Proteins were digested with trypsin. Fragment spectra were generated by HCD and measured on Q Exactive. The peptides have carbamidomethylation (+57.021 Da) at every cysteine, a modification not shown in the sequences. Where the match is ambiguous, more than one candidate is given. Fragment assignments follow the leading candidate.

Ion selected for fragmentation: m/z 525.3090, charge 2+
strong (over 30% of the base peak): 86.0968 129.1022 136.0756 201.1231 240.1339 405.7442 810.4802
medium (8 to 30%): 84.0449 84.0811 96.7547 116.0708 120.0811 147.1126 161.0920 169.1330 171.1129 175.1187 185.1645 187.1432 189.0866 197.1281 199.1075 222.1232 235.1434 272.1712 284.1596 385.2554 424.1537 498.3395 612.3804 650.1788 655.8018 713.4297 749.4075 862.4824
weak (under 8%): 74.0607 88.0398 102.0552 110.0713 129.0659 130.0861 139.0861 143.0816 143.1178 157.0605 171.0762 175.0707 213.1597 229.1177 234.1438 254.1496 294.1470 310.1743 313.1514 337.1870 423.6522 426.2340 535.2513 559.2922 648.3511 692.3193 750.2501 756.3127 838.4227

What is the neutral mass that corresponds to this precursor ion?
1048.603 Da, obtained as 2 × (m/z − 1.00728).

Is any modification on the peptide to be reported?
Yes, list cyclisation to pyroglutamate on the N-terminus.

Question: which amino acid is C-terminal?
It is arginine (R).

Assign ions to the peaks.
74.0607 Imm-T; 84.0449 a1; 84.0811 Imm-K-NH3; 86.0968 Imm-L/I; 175.1187 y1; 222.1232 b2-H2O; 240.1339 b2; 272.1712 y2; 313.1514 internal PTN; 337.1870 b3; 385.2554 y3; 405.7442 y7++; 426.2340 internal PTNI; 498.3395 y4; 535.2513 b5-NH3; 612.3804 y5; 713.4297 y6; 810.4802 y7

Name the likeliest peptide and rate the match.
[-17.0265]-QKPTNILPR, probability 99%